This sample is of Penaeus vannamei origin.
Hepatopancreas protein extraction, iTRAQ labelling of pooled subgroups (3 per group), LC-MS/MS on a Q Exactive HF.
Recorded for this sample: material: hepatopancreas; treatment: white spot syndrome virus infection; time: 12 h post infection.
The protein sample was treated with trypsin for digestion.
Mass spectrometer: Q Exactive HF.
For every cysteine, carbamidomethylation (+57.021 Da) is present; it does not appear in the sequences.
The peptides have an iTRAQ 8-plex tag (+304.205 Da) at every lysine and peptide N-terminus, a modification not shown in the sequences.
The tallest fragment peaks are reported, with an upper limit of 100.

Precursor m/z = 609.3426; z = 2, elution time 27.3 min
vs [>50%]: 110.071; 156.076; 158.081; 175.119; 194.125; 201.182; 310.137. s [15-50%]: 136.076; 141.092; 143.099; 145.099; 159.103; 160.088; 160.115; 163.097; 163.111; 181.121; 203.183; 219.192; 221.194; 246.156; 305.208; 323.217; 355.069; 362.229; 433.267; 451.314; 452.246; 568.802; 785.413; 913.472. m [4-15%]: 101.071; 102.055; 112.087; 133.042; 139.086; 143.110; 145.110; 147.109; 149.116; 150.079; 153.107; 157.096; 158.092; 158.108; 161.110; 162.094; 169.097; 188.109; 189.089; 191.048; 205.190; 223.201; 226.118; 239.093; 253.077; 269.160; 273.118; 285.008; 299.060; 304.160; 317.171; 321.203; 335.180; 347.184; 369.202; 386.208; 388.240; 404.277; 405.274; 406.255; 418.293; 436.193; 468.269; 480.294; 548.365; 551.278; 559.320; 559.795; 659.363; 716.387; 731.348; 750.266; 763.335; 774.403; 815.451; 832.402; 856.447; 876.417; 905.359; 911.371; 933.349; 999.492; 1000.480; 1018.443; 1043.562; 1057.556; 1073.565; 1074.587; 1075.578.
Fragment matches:
  102.055 imm. E
  112.087 imm. R-NH3
  158.092 y_1-NH3
  175.119 y_1
  273.118 y_2-NH3
  362.229 b_1
  386.208 y_3-NH3
  405.274 a_2
  433.267 b_2
  559.320 y_5
  659.363 b_4
  716.387 b_5
  785.413 y_7
  815.451 b_6
  856.447 y_8
  1043.562 b_8
Candidates:
- GAPEGVLDR (confidence 90%)
Modifications: only the fixed ones
Explained intensity: 13%
Cleavages seen: 6 of 8
From protein: Calcium-transporting ATPase sarcoplasmic/endoplasmic reticulum type (C7M84_004374, A0A3R7QFA6)
Protein positions: 156-164
Protein's organism: Penaeus vannamei
Neutral mass: 1216.671 Da